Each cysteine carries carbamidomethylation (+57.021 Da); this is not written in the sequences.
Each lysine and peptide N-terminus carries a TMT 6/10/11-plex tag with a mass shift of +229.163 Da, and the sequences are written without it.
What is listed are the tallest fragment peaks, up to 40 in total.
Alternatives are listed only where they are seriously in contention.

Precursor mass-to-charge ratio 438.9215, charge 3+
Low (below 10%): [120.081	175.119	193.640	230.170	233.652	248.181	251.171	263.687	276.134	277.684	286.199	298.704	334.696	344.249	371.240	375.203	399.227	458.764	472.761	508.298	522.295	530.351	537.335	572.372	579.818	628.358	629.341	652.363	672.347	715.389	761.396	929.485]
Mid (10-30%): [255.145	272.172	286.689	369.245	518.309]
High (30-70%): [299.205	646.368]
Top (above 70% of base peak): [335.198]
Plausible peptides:
- RPAN[+0.9840]QFVPR (99%)
Modifications: deamidation on N4 | Precursor mass error: +1.5 ppm | Bond coverage: 7 of 8 | Protein: Casein kinase II subunit beta (CSNK2B, P67870) | Location: 178-186 | Taxon: Homo sapiens | Residues whose order the peaks leave open: P2-A3
Fragment matches: 120.081 = imm(F), 175.119 = y1, 193.640 = b1^2+, 230.170 = cleaved tag, 233.652 = b2-NH3^2+, 255.145 = y2-NH3, 272.172 = y2, 276.134 = internal-QF, 277.684 = b3^2+, 335.198 = b4^2+, 371.240 = y3, 375.203 = internal-QFV, 399.227 = b5^2+, 472.761 = b6^2+, 518.309 = y4, 522.295 = b7^2+, 537.335 = b3-NH3, 629.341 = y5-NH3, 646.368 = y5, 652.363 = b4-NH3, 761.396 = y6, 929.485 = y8

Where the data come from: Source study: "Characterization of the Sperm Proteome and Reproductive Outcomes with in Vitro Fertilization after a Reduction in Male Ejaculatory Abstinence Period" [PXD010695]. Sample source (organism): Homo sapiens. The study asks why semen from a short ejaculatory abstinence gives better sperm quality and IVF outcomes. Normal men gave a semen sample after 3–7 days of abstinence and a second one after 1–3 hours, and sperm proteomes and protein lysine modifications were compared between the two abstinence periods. Experimental condition: material: sperm from semen; clinical group: normal. Proteolysis: trypsin. How were the spectra acquired? On Orbitrap Fusion, using HCD.